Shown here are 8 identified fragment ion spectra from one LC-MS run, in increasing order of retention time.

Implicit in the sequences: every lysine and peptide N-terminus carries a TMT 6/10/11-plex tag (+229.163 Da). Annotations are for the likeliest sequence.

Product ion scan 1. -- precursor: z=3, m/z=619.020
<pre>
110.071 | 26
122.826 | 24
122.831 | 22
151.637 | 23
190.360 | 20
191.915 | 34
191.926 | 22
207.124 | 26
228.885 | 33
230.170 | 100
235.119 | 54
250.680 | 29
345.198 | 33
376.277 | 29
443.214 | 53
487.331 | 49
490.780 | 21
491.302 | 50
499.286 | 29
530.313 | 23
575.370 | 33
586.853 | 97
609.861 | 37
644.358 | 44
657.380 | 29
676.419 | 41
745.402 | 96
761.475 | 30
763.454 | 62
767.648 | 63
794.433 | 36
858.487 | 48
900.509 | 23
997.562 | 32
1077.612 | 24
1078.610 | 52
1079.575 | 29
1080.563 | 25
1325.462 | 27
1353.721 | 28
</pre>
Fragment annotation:
376.28: y1 +K
575.37: y4 +GAA
676.42: y5 +T
763.45: y6 +S
900.51: y7 +H
997.56: y8 +P
499.29: y8²⁺
530.31: b4
644.36: b5 +N
745.40: b6 +T
858.49: b7 +I
110.07: immonium H
230.17: tag ion
Potential peptides:
* SAAANTIPHSTGAAK (99%)
Modified residues: only the fixed ones
Chemical formula: C74[13C]8H137N21[15N]2O25
Theoretical neutral mass: 1854.0365 Da
Cleavages seen: 9 of 14
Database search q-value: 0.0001

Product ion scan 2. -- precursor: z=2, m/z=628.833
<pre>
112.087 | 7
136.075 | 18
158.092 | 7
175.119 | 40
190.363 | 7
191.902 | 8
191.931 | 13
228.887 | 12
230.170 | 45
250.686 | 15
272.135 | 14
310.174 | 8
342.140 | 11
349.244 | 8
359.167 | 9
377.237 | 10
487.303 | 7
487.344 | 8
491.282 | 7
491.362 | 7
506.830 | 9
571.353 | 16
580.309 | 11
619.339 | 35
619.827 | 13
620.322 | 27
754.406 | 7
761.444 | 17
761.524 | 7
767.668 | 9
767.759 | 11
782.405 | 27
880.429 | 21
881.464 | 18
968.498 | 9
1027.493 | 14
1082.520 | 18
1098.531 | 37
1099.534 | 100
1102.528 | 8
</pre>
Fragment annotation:
175.12: y1 +R
880.43: y7
377.24: b1 +F
491.28: b2 +N
619.34: b3 +Q
782.41: b4 +Y
881.46: b5 +V
968.50: b6 +S
158.09: y1-NH3
272.14: y2-NH3
359.17: y3-NH3
349.24: a1
754.41: a4
619.83: parent-H2O²⁺
620.32: parent-NH3²⁺
112.09: immonium R-NH3
136.08: immonium Y
230.17: tag ion
Potential peptides:
* FNQYVSNR (99%)
Modified residues: only the fixed ones
Chemical formula: C53[13C]4H86N15[15N]O16
Theoretical neutral mass: 1255.6512 Da
Cleavages seen: 7 of 7
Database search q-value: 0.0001

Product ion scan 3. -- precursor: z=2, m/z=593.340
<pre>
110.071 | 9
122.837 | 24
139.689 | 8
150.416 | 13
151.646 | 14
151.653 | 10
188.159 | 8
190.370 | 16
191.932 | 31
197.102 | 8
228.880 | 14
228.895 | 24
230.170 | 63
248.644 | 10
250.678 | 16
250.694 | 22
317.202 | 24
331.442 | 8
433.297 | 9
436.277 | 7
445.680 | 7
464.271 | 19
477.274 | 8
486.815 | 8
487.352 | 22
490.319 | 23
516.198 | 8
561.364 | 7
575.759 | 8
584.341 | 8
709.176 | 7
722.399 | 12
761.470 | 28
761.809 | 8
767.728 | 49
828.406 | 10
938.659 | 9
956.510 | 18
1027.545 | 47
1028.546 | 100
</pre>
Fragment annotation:
433.30: y2 +GK
490.32: y3 +G
317.20: b1 +S
464.27: b2 +F
436.28: a2
230.17: tag ion
Potential peptides:
* SFTMGGK (90%)
Modified residues: only the fixed ones
Chemical formula: C47[13C]8H90N10[15N]2O14S
Theoretical neutral mass: 1184.6629 Da
Cleavages seen: 4 of 6
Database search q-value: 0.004

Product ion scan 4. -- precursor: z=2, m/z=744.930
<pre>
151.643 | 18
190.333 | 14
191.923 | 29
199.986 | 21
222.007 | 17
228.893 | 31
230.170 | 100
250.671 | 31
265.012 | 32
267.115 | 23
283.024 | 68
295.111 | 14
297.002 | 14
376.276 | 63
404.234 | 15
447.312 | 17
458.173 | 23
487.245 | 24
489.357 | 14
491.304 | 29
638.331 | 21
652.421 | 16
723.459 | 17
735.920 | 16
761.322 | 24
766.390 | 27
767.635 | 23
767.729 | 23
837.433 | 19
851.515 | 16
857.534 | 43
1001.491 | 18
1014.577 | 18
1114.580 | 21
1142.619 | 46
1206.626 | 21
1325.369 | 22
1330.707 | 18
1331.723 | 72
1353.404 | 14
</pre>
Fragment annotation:
376.28: y1 +K
489.36: y2 +L
652.42: y3 +Y
723.46: y4 +A
851.52: y5 +Q
1014.58: y6 +Y
404.23: b2 +SS
638.33: b4 +AY
766.39: b5 +Q
837.43: b6 +A
735.92: parent-H2O²⁺
230.17: tag ion
Potential peptides:
* SSAYQAYLK (99%)
Modified residues: only the fixed ones
Chemical formula: C63[13C]8H111N13[15N]2O19
Theoretical neutral mass: 1487.8390 Da
Cleavages seen: 7 of 8
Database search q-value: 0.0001

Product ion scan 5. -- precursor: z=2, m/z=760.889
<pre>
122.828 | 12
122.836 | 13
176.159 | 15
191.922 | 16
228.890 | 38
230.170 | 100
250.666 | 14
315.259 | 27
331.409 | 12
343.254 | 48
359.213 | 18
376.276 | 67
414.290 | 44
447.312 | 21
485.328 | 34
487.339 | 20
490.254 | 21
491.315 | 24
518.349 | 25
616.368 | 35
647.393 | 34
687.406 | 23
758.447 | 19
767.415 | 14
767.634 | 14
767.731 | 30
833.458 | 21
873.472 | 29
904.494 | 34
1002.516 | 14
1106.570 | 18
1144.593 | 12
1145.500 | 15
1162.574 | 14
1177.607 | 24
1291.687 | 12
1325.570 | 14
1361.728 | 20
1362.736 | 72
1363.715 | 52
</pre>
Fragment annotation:
376.28: y1 +K
767.42: y4 +FED
1162.57: y7 +MYT
359.21: b1 +E
490.25: b2 +M
1145.50: b7
230.17: tag ion
Potential peptides:
* EMYTFEDK (90%)
Modified residues: only the fixed ones
Chemical formula: C63[13C]8H107N11[15N]2O21S
Theoretical neutral mass: 1519.7634 Da
Cleavages seen: 4 of 7
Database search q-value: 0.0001
Apparently also in the isolation window: LAAMAADEAAK (2+, m/z 760.43): b2 414.29, y2 447.31, b3 485.33, y3 518.35, b4 616.37, y4 647.39, b5 687.41, b6 758.45, y6 833.46, b7 873.47, y7 904.49, b8 1002.52, y9 1106.57, b10 1144.59, y10 1177.61

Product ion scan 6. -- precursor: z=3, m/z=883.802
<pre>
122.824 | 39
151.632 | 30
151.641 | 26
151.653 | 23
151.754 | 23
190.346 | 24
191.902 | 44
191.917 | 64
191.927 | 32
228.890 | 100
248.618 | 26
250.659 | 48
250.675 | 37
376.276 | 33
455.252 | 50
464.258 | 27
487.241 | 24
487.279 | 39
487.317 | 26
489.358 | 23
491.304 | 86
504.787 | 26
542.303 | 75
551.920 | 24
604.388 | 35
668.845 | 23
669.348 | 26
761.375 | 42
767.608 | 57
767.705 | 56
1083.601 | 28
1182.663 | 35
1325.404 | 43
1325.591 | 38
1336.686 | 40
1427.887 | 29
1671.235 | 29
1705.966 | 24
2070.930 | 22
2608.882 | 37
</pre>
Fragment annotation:
376.28: y1 +K
489.36: y2 +L
604.39: y3 +D
1336.69: y9
668.85: y9²⁺
464.26: b7²⁺
1083.60: b9 +VG
542.30: b9²⁺
1182.66: b10 +V
455.25: b7-H2O²⁺
504.79: b8-H2O²⁺
669.35: y9²⁺ isotope
Potential peptides:
* VHTSTATVGVMPEYDEVDLK (90%)
Modified residues: only the fixed ones
Chemical formula: C111[13C]8H191N25[15N]2O38S
Theoretical neutral mass: 2648.3773 Da
Cleavages seen: 7 of 19
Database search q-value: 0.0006

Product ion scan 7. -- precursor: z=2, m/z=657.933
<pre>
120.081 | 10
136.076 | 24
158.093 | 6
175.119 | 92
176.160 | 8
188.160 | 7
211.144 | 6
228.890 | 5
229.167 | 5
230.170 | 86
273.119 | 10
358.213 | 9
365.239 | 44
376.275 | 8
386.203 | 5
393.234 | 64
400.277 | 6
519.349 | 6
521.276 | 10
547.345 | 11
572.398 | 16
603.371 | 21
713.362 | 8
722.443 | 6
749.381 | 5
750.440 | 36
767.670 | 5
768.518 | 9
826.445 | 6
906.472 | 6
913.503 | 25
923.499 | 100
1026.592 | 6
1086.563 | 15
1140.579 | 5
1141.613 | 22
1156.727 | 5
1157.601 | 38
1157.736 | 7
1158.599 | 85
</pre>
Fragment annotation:
376.28: y1 +K
572.40: y3 +PV
768.52: y5 +PV
400.28: b2 +LG
547.35: b3 +F
519.35: a3
120.08: immonium F
230.17: tag ion
Potential peptides:
* LGFPVPVK (90%)
Modified residues: only the fixed ones
Chemical formula: C59[13C]8H109N11[15N]2O13
Theoretical neutral mass: 1313.8477 Da
Cleavages seen: 4 of 7
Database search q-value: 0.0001

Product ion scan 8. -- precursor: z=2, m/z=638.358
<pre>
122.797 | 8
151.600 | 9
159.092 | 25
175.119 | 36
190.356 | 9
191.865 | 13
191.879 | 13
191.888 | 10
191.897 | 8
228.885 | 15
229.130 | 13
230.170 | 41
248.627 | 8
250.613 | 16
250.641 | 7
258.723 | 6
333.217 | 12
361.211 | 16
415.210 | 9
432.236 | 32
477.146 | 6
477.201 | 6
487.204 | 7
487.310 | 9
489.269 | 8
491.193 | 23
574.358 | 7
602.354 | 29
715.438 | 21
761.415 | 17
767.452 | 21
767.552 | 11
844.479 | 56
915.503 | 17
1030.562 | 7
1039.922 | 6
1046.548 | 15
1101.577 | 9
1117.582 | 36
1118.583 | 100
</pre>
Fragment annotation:
175.12: y1 +R
432.24: y3 +WA
915.50: y8
361.21: b1 +M
489.27: b3 +AG
602.35: b4 +L
715.44: b5 +L
844.48: b6 +E
1030.56: b7 +W
229.13: y2-NH3
415.21: y3-NH3
333.22: a1
574.36: a4
159.09: immonium W
230.17: tag ion
Potential peptides:
* MAGLLEWAR (99%)
Modified residues: only the fixed ones
Chemical formula: C55[13C]4H95N14[15N]O14S
Theoretical neutral mass: 1274.7008 Da
Cleavages seen: 7 of 8
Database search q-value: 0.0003

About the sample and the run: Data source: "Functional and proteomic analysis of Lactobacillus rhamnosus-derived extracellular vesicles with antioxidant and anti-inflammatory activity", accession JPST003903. The analysed material came from Lacticaseibacillus rhamnosus. Recorded for this sample: strain: BS-Pro-8 (KCTC 15876BP); material: bacterial vesicles (extracellular vesicles and cell-derived vesicles, pooled); method: TMT 6-plex, nano-LC C18, Orbitrap Exploris 480; tmt channels: extracellular vesicles and cell-derived vesicles. The proteins underwent trypsin digestion. Precursors were fragmented using HCD.